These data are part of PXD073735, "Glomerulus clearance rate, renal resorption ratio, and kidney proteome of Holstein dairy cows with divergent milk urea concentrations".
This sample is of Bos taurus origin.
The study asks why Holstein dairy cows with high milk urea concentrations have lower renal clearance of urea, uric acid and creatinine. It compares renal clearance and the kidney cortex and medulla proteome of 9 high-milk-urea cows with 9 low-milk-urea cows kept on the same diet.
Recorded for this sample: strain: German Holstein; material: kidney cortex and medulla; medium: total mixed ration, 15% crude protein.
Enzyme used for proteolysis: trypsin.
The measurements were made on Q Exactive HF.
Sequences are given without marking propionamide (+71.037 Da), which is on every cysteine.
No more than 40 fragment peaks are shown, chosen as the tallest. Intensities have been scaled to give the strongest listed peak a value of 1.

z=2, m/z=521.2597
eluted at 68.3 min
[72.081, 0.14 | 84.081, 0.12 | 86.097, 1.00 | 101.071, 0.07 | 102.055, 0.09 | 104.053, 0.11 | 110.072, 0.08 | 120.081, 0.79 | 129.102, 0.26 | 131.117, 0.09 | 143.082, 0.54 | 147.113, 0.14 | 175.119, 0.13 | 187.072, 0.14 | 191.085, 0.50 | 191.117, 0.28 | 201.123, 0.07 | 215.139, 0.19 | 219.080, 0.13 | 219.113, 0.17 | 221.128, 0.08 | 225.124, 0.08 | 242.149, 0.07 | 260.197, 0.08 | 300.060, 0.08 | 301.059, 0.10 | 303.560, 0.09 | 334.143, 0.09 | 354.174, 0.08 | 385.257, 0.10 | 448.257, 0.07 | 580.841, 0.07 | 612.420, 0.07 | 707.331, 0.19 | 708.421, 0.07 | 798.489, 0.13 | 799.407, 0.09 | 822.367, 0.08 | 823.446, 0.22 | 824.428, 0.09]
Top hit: SMDFIGMIK - secure, 99%
Mods: none | Chemical formula: C46H76N10O13S2 | Calculated monoisotopic mass: 1040.5035 Da | Share of listed intensity explained: 50% | Backbone bonds with an ion: 5 of 8 | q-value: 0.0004 | Neutral mass: 1040.505 Da | Order taken from the database: S1-M2, F4-I5, G6-M7
Peaks accounted for:
  147.113 y1+
  260.197 y2+
  448.257 y4+
  708.421 y6+
  823.446 y7+
  219.080 b2+
  129.102 y1-H2O+
  191.085 a2+
  84.081 immonium K-NH3
  86.097 immonium L/I
  104.053 immonium M
  120.081 immonium F